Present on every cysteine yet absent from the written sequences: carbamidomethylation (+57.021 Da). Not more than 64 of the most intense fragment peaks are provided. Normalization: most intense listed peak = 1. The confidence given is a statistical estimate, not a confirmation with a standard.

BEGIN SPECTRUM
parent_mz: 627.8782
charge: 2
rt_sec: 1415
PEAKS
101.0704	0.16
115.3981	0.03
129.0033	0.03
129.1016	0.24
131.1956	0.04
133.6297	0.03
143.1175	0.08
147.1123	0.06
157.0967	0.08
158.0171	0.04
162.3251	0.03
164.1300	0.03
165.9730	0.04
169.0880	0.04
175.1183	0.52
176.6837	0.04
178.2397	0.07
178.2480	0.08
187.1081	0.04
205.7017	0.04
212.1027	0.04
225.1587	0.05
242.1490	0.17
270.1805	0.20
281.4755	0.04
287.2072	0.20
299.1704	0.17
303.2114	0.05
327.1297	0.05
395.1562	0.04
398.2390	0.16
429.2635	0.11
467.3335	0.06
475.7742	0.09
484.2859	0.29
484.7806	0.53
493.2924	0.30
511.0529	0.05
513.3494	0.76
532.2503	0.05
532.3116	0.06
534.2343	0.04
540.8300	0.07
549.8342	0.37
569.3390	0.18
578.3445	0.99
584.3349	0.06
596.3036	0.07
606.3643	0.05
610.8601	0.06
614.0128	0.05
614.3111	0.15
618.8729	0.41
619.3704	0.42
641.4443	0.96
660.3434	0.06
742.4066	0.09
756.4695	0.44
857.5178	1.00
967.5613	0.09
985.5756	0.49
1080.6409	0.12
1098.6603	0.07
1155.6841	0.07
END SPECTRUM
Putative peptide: VGLQTDKPLKR - near certain
Modified residues: none
Formula: C55H99N17O16
Theoretical neutral mass: 1253.7456 Da
Mass error: -3.0 ppm
Annotation: 101.0704 [Imm-Q], 129.1016 [a2], 157.0967 [b2], 175.1183 [y1], 242.1490 [internal-LQ], 270.1805 [b3], 299.1704 [internal-GLQ], 303.2114 [y2], 398.2390 [b4], 429.2635 [y7++], 467.3335 [internal-KPLK], 484.2859 [y8-H2O++], 484.7806 [y8-NH3++], 493.2924 [y8++], 513.3494 [y4], 532.3116 [b10-NH3++], 549.8342 [y9++], 569.3390 [y10-H2O++], 578.3445 [y10++], 596.3036 [b6-H2O], 614.3111 [b6], 618.8729 [p-H2O++], 619.3704 [p-NH3++], 641.4443 [y5], 742.4066 [b7], 756.4695 [y6], 857.5178 [y7], 967.5613 [y8-H2O], 985.5756 [y8], 1080.6409 [b10], 1098.6603 [y9], 1155.6841 [y10]

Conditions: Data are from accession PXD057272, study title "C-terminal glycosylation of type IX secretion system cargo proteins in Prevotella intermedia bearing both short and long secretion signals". Material from Prevotella intermedia ATCC 25611 = DSM 20706 was analysed. Experimental condition: strain: ATCC 25611; medium: brain-heart infusion and tryptic soy broth with hemin, vitamin K and cysteine; time: 24 h growth. The sample was digested using trypsin. These are HCD spectra acquired on Orbitrap Fusion Lumos.